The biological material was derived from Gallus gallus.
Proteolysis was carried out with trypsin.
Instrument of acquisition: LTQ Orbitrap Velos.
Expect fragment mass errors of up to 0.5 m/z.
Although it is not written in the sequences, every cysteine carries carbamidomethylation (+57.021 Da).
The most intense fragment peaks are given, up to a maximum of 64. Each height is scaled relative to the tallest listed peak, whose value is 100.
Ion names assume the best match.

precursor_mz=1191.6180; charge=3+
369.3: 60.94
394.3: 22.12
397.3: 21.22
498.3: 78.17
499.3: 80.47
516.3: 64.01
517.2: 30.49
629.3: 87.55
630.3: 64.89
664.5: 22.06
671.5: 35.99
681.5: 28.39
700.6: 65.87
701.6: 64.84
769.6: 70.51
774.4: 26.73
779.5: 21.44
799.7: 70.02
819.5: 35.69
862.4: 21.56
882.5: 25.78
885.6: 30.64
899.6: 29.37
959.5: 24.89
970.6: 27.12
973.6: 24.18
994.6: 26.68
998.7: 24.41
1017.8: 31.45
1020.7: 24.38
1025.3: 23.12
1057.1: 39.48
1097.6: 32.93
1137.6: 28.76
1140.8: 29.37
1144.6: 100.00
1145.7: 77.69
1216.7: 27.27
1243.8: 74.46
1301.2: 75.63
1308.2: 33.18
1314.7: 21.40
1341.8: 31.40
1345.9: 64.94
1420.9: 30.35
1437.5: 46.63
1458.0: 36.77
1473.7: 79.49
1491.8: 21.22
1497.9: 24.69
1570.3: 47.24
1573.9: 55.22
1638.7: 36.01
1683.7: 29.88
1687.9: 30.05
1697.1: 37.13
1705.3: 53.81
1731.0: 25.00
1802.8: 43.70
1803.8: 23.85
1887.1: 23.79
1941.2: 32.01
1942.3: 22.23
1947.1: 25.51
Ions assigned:
1144.6	y10
629.3	b6
498.3	b5-18
1145.7	y10 M+1
1301.2	y23^2+
1243.8	y11
799.7	y7
516.3	b5
369.3	b4-18
1437.5	y25^2+
671.5	y6
1687.9	y15
970.6	y17^2+
973.6	b9
Proposed peptide: (+42.01)-ASVSELACIYSALILHDDEVTVTEDKINALIK (fairly confident)
Formula: C157H258N38O54S
Theoretical neutral mass: 3571.8331 Da
Mass error: -0.3 ppm
Intensity explained: 32%
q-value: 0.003
Organism: Gallus gallus
Observed mass: 3571.832 Da
Order not shown by the fragments: A1-E5, C8-I9, Y10-L15, H16-D17, D18-T21, T23-D25, I27-K32